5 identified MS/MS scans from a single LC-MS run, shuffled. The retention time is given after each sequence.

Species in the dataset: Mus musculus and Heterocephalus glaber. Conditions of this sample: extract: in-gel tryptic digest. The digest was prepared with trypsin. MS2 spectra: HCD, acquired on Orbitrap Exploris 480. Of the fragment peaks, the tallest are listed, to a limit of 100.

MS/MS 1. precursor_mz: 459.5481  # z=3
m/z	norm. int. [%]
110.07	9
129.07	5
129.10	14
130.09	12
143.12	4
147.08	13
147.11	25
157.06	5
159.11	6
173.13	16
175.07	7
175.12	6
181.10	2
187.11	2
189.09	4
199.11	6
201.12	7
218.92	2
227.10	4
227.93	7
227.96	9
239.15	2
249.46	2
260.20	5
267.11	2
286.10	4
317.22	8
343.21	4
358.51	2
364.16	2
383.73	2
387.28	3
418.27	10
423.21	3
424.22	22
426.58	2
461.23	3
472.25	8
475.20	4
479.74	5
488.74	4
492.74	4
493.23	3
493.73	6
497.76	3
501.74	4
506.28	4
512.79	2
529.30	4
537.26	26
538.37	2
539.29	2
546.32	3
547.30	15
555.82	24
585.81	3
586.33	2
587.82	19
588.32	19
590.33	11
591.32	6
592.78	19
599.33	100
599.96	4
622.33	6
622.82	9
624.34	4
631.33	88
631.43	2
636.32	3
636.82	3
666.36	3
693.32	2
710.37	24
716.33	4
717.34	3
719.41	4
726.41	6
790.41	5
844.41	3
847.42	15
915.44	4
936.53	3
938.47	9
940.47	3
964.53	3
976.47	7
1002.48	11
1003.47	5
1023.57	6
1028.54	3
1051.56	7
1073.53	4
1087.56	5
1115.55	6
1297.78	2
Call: SSEPEHYC(cam)LVR, 99%
Peaks accounted for: 110.07 imm. H; 147.08 a2; 157.06 b2-H2O; 175.07 b2; 175.12 y1; 286.10 b3-H2O; 358.51 y8³⁺; 364.16 PEH internal; 387.28 y3; 424.22 y6²⁺; 479.74 y7-H2O²⁺; 488.74 y7²⁺; 537.26 y8²⁺; 547.30 y4; 592.78 y9-H2O²⁺; 710.37 y5; 847.42 y6; 976.47 y7; 1073.53 y8
Probably co-isolated: ISVREPM(ox)QTGIK [z=3] - 147.11 y1; 201.12 b2; 260.20 y2; 317.22 y3; 418.27 y4; 546.32 y5; 790.41 y7; 1115.55 b10
RT: 24.6 min

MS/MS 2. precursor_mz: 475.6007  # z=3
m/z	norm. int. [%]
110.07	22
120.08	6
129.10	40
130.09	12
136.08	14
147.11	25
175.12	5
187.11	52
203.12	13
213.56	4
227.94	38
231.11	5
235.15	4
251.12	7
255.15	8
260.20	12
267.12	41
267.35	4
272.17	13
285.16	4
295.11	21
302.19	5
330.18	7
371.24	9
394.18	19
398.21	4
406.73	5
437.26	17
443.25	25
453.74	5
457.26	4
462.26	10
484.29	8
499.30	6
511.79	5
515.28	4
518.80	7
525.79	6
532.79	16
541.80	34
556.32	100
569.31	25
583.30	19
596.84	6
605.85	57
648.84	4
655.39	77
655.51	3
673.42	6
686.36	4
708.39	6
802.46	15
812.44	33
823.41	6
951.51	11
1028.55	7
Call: DVKDSIRDVHIK, 99%
Peaks accounted for: 110.07 imm. H; 129.10 y1-H2O; 130.09 y1-NH3; 147.11 y1; 187.11 a2; 260.20 y2; 437.26 y11³⁺; 484.29 y8²⁺; 532.79 y9-H2O²⁺; 541.80 y9²⁺; 583.30 b10²⁺; 596.84 y10-H2O²⁺; 605.85 y10²⁺; 655.39 y11²⁺; 1028.55 b9
Probably co-isolated: M(ox)FVGQVPR [z=2] - 175.12 y1; 272.17 y2; 295.11 b2; 371.24 y3; 394.18 b3; 499.30 y4; 556.32 y5; 802.46 y7
RT: 27.1 min

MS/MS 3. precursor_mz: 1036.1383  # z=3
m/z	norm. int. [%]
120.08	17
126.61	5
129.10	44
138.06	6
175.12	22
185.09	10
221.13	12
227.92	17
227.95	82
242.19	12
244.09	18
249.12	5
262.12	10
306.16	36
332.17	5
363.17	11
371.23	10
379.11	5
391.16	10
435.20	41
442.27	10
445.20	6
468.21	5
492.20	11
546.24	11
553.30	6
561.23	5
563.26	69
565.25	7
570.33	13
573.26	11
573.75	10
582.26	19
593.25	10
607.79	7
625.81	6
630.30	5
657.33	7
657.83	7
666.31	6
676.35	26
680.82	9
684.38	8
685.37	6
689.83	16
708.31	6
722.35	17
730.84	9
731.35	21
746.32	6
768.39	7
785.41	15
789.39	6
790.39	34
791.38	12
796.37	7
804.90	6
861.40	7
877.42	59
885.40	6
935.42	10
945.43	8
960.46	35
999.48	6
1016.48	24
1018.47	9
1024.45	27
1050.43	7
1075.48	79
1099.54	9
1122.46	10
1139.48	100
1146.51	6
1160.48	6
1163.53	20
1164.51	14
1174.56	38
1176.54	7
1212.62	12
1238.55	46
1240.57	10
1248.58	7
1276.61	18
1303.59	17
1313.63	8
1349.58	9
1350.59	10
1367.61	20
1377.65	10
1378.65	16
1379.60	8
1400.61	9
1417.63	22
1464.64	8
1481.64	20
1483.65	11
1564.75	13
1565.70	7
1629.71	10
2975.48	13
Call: LKEAQNTC(cam)AM(ox)LTTFNEVDM(ox)SNIQEMR, 98%
Peaks accounted for: 120.08 imm. F; 175.12 y1; 221.13 TF-CO internal; 242.19 b2; 244.09 NE internal; 249.12 TF internal; 262.12 FN internal; 306.16 y2; 363.17 TFN internal; 371.23 b3; 379.11 C(cam)AM(ox) internal; 391.16 FNE internal; 435.20 y3; 442.27 b4; 546.24 y4-NH3; 553.30 b5-NH3; 561.23 y9-H2O²⁺; 563.26 y4; 570.33 b5; 573.26 b10-H2O²⁺; 573.75 b10-NH3²⁺; 582.26 b10²⁺; 630.30 b11-NH3²⁺; 676.35 y5; 680.82 b12-NH3²⁺; 684.38 b6; 730.84 b13-H2O²⁺; 731.35 b13-NH3²⁺; 768.39 b7-NH3; 785.41 b7; 790.39 y6; 861.40 b15-H2O²⁺; 877.42 y7; 945.43 b8; 960.46 y8-CH4SO; 1016.48 b9; 1024.45 y8; 1075.48 y9-CH4SO; 1122.46 y9-NH3; 1139.48 y9; 1146.51 b10-NH3; 1163.53 b10; 1174.56 y10-CH4SO; 1238.55 y10; 1276.61 b11; 1303.59 y11-CH4SO; 1349.58 y11-H2O; 1350.59 y11-NH3; 1367.61 y11; 1377.65 b12; 1378.65 b12 iso1; 1417.63 y12-CH4SO; 1464.64 y12-NH3; 1481.64 y12
RT: 40.1 min

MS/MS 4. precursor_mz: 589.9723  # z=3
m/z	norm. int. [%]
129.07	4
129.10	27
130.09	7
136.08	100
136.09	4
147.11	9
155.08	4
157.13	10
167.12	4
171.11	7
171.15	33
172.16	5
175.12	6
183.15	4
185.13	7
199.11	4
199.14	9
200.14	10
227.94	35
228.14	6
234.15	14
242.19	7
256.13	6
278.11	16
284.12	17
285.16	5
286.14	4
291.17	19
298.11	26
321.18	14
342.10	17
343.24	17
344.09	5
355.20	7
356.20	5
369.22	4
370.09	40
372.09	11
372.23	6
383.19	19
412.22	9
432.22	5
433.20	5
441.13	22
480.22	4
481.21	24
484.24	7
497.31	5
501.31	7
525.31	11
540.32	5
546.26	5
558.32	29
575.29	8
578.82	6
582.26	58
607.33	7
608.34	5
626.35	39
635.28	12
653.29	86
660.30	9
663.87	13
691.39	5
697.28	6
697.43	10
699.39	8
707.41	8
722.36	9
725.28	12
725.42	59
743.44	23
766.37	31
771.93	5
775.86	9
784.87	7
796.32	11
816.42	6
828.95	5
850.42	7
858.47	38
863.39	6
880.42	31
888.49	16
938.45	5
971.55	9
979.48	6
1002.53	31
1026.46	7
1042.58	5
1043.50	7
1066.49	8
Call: KLTPGEVYNLATC(cam)SSK, 99%
Peaks accounted for: 129.10 y1-H2O; 130.09 y1-NH3; 136.08 imm. Y; 147.11 y1; 155.08 PG internal; 157.13 LA-CO internal; 171.11 TP-CO internal; 185.13 LA internal; 199.11 TP internal; 200.14 NL-CO internal; 228.14 NL internal; 234.15 y2; 242.19 b2; 256.13 TPG internal; 278.11 YN internal; 284.12 PGE internal; 286.14 GEV internal; 321.18 y3; 343.24 b3; 369.22 LTPG internal; 383.19 PGEV internal; 481.21 y4; 497.31 b5; 546.26 PGEVY internal; 582.26 y5; 608.34 b6-H2O; 626.35 b6; 635.28 y6-H2O; 653.29 y6; 660.30 PGEVYN internal; 697.43 a7; 707.41 b7-H2O; 725.42 b7; 766.37 y7; 863.39 y8-NH3; 880.42 y8; 888.49 b8; 1002.53 b9; 1026.46 y9-NH3; 1043.50 y9
RT: 37.9 min

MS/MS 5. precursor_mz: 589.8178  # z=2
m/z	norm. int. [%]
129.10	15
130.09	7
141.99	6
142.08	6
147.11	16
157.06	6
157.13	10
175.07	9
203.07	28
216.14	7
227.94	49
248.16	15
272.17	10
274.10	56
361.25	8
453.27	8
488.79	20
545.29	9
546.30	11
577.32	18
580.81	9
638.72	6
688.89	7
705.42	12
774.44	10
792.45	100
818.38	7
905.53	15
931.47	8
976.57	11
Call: SDAISKSELTK, 99%
Peaks accounted for: 129.10 y1-H2O; 130.09 y1-NH3; 147.11 y1; 175.07 a2; 203.07 b2; 216.14 SK internal; 248.16 y2; 274.10 b3; 361.25 y3; 453.27 y8²⁺; 488.79 y9²⁺; 546.30 y10²⁺; 577.32 y5; 580.81 prec-H2O²⁺; 705.42 y6; 774.44 y7-H2O; 792.45 y7; 818.38 b8; 905.53 y8; 931.47 b9; 976.57 y9
RT: 18.5 min